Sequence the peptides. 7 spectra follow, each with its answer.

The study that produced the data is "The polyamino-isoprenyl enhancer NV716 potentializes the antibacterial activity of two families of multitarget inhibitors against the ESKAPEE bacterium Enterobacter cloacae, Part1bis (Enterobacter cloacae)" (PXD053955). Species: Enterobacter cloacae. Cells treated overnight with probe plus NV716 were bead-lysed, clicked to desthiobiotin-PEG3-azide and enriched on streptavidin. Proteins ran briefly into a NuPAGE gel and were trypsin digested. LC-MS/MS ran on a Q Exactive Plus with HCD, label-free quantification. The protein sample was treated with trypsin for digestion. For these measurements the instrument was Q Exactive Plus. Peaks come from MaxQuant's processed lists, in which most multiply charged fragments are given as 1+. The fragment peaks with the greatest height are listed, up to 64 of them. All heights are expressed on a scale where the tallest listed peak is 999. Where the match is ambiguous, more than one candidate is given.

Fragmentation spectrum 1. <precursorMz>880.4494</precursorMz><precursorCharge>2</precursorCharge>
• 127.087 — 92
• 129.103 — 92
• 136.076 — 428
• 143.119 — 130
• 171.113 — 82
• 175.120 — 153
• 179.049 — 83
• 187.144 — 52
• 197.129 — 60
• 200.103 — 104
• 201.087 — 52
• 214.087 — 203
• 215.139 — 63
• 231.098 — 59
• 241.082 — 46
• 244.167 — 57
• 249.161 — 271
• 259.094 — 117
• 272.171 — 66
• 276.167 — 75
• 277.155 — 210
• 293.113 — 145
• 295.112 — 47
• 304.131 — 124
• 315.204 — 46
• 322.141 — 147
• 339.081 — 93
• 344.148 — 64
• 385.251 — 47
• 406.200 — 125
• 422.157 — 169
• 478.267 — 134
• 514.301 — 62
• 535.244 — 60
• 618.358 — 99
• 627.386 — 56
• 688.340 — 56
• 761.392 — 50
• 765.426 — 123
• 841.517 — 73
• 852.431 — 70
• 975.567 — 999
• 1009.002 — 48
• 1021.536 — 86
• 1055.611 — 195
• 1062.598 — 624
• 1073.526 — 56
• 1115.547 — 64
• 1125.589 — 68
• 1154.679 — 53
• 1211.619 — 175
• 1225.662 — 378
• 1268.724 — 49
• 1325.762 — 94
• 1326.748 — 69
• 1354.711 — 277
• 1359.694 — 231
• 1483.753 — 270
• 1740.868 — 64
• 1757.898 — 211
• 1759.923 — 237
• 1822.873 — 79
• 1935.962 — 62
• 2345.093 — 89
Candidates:
1. IYEEYSPLFTTQLR, probability 99%
Labelled peaks: immonium Y (136.076), y1 (175.120), internal EE-CO (231.098), internal EE-H2O (241.082), a2 (249.161), internal EE (259.094), b2 (277.155), internal YE (293.113), b3 (406.200), internal YEE (422.157), b4 (535.244), y5 (618.358), y6 (765.426), y8 (975.567), y9 (1062.598), y10 (1225.662), y11 (1354.711), y12 (1483.753)

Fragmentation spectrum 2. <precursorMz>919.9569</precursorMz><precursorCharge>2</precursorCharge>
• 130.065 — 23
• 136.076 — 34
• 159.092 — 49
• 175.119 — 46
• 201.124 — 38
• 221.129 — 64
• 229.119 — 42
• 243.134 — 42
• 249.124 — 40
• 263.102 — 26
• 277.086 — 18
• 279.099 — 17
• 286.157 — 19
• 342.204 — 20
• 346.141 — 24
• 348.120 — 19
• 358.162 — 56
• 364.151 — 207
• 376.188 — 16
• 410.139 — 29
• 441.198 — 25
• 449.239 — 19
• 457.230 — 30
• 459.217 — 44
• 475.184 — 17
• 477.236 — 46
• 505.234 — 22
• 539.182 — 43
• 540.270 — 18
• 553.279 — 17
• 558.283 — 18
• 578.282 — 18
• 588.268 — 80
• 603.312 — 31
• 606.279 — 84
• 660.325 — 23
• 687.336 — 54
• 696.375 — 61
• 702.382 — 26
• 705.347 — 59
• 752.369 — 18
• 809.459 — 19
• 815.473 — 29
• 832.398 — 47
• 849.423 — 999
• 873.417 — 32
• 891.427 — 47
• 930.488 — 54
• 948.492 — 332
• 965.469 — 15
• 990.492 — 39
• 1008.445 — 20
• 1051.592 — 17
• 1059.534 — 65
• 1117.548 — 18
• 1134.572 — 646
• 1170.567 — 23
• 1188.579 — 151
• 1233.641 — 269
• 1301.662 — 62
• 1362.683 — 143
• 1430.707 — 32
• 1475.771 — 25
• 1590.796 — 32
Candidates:
1. TFDLEVWVPAQNTYR, probability 99%
Labelled peaks: immonium Y (136.076), immonium W (159.092), y1 (175.119), internal DL-CO (201.124), a2 (221.129), internal DL (229.119), internal LE (243.134), b2 (249.124), internal FD (263.102), internal VW (286.157), internal LEV (342.204), b3-H2O (346.141), internal DLE (358.162), b3 (364.151), internal FDL (376.188), a4 (449.239), internal DLEV (457.230), b4 (477.236), internal FDLE (505.234), y4 (553.279), a5 (578.282), b5-H2O (588.268), b5 (606.279), b6-H2O (687.336), b6 (705.347), y6 (752.369), y7-NH3 (832.398), y7 (849.423), b7-H2O (873.417), b7 (891.427), y8-H2O (930.488), y8 (948.492), b8 (990.492), y9-NH3 (1117.548), y9 (1134.572), y10 (1233.641), y11 (1362.683), y12 (1475.771), y13 (1590.796)

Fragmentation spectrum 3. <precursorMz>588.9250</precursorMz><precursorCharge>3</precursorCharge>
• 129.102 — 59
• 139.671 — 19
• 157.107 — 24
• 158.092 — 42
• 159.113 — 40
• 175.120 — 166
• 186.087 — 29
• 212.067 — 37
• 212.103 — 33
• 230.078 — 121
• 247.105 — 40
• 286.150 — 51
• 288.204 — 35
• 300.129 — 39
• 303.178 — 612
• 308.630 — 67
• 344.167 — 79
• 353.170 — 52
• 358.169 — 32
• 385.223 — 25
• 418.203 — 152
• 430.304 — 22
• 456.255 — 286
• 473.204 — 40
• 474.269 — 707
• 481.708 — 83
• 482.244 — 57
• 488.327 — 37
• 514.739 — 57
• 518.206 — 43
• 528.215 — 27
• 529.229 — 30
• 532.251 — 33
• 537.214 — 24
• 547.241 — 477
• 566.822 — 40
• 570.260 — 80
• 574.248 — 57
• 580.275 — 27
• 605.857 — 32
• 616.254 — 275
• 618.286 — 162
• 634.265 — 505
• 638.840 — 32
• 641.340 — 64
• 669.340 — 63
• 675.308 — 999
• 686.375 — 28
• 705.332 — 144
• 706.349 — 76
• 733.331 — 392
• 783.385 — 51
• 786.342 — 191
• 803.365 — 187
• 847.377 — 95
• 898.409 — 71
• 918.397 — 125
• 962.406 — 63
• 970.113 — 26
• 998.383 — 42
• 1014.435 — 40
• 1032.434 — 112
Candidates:
1. M[Oxidation]RGGESVNDQGAEDQR, probability 99%
Labelled peaks: y1-H2O (157.107), y1-NH3 (158.092), y1 (175.120), internal QG (186.087), internal ND (230.078), y2-NH3 (286.150), y2 (303.178), b6-H2O++ (308.630), b7-H2O++ (358.169), b9++ (481.708), b5-H2O (529.229), b10-NH3++ (537.214), b5 (547.241), b6-CH4SO (570.260), b11++ (574.248), b6-H2O (616.254), y5 (618.286), b6 (634.265), b7-CH4SO (669.340), y6 (675.308), a7 (705.332), b7 (733.331), b8-CH4SO (783.385), y7-NH3 (786.342), y7 (803.365), b8 (847.377), b9-CH4SO (898.409), y8 (918.397), b9 (962.406), y9-H2O (1014.435), y9 (1032.434)

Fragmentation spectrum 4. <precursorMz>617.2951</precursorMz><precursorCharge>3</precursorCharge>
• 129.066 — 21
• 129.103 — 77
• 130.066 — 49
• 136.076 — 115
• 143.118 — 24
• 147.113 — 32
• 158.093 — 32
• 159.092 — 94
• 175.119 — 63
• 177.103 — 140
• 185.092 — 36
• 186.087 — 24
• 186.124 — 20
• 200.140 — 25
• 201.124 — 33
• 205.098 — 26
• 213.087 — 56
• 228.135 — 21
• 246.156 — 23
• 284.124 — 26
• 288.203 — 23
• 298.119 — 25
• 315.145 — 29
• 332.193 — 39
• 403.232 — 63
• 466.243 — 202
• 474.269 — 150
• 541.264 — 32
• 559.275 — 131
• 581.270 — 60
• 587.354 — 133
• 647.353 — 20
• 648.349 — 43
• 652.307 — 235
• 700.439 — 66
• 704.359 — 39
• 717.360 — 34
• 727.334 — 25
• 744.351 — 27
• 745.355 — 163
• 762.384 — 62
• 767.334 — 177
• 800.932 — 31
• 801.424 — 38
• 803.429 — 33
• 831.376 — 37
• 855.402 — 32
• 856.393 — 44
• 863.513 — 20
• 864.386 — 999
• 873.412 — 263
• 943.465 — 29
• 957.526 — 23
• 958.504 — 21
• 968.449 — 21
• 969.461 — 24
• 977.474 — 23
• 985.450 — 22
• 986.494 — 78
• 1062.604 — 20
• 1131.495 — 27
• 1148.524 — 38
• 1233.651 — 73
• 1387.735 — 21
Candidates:
1. KTAEEWQIPDADGYAR, probability 99%
Labelled peaks: immonium Y (136.076), y1-NH3 (158.093), immonium W (159.092), y1 (175.119), internal PD-CO (185.092), internal PD (213.087), y2 (246.156), internal PDA (284.124), internal WQ (315.145), y4 (466.243), b5-H2O (541.264), b5 (559.275), y5 (581.270), y6 (652.307), a6 (717.360), b6 (745.355), y7 (767.334), b7-H2O (855.402), b7-NH3 (856.393), y8 (864.386), b7 (873.412), a8 (958.504), b8-NH3 (969.461), y9 (977.474), b8 (986.494)

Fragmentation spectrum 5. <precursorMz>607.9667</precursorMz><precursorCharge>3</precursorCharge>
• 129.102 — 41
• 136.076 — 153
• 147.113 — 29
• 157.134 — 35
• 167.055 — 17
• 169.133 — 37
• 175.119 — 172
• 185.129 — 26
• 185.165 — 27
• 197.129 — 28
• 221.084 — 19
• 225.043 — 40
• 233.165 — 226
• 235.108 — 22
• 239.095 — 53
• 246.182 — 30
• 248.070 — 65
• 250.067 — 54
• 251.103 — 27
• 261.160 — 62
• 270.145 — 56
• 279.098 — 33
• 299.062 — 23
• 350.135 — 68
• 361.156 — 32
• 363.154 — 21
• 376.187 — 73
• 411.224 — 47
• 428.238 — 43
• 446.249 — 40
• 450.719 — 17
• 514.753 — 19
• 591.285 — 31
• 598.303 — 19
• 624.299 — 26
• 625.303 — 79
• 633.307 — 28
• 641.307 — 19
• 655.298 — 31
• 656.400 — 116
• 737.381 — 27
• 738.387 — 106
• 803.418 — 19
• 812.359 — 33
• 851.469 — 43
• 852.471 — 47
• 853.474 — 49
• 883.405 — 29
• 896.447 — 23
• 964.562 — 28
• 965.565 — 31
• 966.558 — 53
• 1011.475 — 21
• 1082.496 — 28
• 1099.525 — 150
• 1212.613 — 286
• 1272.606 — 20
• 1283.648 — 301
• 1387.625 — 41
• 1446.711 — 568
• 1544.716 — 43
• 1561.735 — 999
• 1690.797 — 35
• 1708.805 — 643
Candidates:
1. IFDYALAQAGNPDRDR, probability 99%
Labelled peaks: immonium Y (136.076), internal AL-CO (157.134), y1 (175.119), internal AL (185.129), a2 (233.165), internal YA (235.108), internal DY-CO (251.103), b2 (261.160), internal DY (279.098), internal DYA (350.135), b3 (376.187), y3-H2O (428.238), y3 (446.249), y8++ (450.719), y9++ (514.753), y5-NH3 (641.307), y7-NH3 (812.359), y8-NH3 (883.405), y10-NH3 (1082.496), y10 (1099.525), y11 (1212.613), y12 (1283.648), y13 (1446.711), y14-NH3 (1544.716), y14 (1561.735), y15-H2O (1690.797), y15 (1708.805)

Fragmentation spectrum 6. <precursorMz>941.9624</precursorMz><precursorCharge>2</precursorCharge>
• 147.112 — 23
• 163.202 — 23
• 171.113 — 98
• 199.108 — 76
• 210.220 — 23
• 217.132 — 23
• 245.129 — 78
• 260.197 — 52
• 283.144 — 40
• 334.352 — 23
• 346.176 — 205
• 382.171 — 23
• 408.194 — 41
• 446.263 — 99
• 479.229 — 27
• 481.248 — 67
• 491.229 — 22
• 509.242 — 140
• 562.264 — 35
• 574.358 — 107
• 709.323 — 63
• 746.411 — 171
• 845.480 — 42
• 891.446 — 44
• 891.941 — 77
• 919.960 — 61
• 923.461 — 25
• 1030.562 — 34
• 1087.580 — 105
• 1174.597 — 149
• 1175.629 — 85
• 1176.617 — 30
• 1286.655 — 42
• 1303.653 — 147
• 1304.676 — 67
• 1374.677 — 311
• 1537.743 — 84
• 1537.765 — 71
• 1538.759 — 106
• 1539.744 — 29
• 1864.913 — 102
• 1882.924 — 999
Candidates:
1. TPFYAESGGQVGDKGELK, probability 99%
Labelled peaks: y1 (147.112), a2 (171.113), b2 (199.108), internal PF-CO (217.132), internal PF (245.129), y2 (260.197), b3 (346.176), internal FYA (382.171), internal PFY (408.194), y4 (446.263), internal PFYA (479.229), a4 (481.248), b4-H2O (491.229), b4 (509.242), b5-H2O (562.264), y5 (574.358), b6 (709.323), y7 (746.411), y8 (845.480), y17++ (891.446), y17++ iso1 (891.941), y10 (1030.562), y11 (1087.580), y12 (1174.597), y13 (1303.653), y13 iso1 (1304.676), y14 (1374.677), y15 (1537.743), y15 iso1 (1538.759), y15 iso2 (1539.744), prec (1882.924)

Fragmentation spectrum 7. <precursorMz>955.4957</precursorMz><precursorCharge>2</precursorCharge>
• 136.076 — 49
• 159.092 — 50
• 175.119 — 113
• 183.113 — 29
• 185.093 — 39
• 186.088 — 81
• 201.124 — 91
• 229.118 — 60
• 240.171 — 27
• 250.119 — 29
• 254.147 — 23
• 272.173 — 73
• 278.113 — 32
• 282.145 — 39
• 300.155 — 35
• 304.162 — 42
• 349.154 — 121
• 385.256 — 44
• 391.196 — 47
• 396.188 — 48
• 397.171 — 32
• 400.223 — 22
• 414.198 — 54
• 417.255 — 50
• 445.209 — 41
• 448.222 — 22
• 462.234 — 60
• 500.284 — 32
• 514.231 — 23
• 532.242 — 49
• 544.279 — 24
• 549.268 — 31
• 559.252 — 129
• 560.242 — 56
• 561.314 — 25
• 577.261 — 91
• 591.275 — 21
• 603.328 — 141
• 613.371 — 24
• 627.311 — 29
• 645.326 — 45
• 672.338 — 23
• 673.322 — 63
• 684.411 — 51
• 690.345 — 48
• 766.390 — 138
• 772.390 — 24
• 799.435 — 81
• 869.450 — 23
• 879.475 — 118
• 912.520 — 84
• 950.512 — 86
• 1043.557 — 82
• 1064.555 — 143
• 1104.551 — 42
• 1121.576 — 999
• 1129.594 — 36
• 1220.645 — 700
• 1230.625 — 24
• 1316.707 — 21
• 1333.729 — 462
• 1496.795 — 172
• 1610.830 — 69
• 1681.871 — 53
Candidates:
1. EVANYLVGNALYWIER, probability 99%
Labelled peaks: immonium Y (136.076), immonium W (159.092), y1 (175.119), internal AN (186.088), a2 (201.124), b2 (229.118), internal NY-CO (250.119), internal NY (278.113), b3-H2O (282.145), b3 (300.155), y2 (304.162), internal ANY (349.154), internal NYL (391.196), b4-H2O (396.188), b4-NH3 (397.171), y3-NH3 (400.223), b4 (414.198), internal VANY (448.222), internal ANYL (462.234), a5 (549.268), b5-H2O (559.252), b5-NH3 (560.242), b5 (577.261), y4 (603.328), b6-H2O (672.338), b6-NH3 (673.322), b6 (690.345), y5 (766.390), b7-NH3 (772.390), y6 (879.475), y7 (950.512), y8 (1064.555), y9-NH3 (1104.551), y9 (1121.576), y10 (1220.645), y11-NH3 (1316.707), y11 (1333.729), y12 (1496.795), y13 (1610.830), y14 (1681.871)